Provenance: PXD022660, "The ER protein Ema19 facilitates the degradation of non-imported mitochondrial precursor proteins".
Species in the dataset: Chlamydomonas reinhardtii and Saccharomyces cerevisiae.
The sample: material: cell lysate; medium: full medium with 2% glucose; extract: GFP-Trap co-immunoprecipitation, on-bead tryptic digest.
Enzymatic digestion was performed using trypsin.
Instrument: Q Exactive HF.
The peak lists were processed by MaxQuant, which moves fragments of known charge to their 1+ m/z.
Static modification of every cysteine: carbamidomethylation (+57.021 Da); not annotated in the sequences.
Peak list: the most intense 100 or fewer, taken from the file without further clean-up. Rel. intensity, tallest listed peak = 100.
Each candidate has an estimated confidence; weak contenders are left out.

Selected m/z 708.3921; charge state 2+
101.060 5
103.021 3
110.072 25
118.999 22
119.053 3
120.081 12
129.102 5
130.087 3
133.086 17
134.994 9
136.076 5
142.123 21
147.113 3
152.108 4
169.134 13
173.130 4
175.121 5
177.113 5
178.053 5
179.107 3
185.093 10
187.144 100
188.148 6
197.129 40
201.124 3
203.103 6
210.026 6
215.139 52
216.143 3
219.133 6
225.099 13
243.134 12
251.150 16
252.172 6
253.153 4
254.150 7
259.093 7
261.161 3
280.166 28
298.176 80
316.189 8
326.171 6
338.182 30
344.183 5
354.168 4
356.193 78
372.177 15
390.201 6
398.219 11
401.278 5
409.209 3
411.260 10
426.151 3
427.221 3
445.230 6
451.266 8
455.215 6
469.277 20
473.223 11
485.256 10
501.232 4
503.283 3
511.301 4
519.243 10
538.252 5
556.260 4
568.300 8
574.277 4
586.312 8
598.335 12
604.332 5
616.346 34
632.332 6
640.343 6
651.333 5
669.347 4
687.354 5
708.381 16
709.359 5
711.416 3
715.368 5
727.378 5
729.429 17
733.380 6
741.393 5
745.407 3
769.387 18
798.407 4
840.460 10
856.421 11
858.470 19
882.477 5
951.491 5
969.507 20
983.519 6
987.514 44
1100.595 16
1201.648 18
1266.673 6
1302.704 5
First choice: ITTIEEIFLHSL (prob. 0.99)
Precursor mass error: -0.8 ppm; Intensity explained: 70%; Cleavages seen: 10 of 11; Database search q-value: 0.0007; Peptide ends: one end was not made by the enzyme
What each peak is:
* 219.13 = y2
* 356.19 = y3
* 469.28 = y4
* 616.35 = y5
* 729.43 = y6
* 858.47 = y7
* 987.51 = y8
* 1100.60 = y9
* 1201.65 = y10
* 1302.70 = y11
* 215.14 = b2
* 316.19 = b3
* 687.35 = b6
* 201.12 = y2-H2O
* 338.18 = y3-H2O
* 451.27 = y4-H2O
* 598.34 = y5-H2O
* 711.42 = y6-H2O
* 840.46 = y7-H2O
* 969.51 = y8-H2O
* 485.26 = y8-H2O++
* 197.13 = b2-H2O
* 298.18 = b3-H2O
* 411.26 = b4-H2O
* 669.35 = b6-H2O
* 1266.67 = b11-H2O
* 187.14 = a2
* 185.09 = int(TT-H2O)
* 203.10 = int(TT)
* 225.10 = int(HS)
* 243.13 = int(IE)
* 251.15 = int(LH)
* 259.09 = int(EE)
* 261.16 = int(IF)
* 326.17 = int(TIE-H2O)
* 344.18 = int(TIE)
* 354.17 = int(IEE-H2O)
* 372.18 = int(IEE)
* 390.20 = int(EIF)
* 398.22 = int(FLH)
* 445.23 = int(TTIE)
* 473.22 = int(TIEE)
* 503.28 = int(EIFL)
* 511.30 = int(IFLH)
* 519.24 = int(EEIF)
* 110.07 = imm(H)
* 120.08 = imm(F)
* 188.15 = a2 iso1
* 216.14 = b2 iso1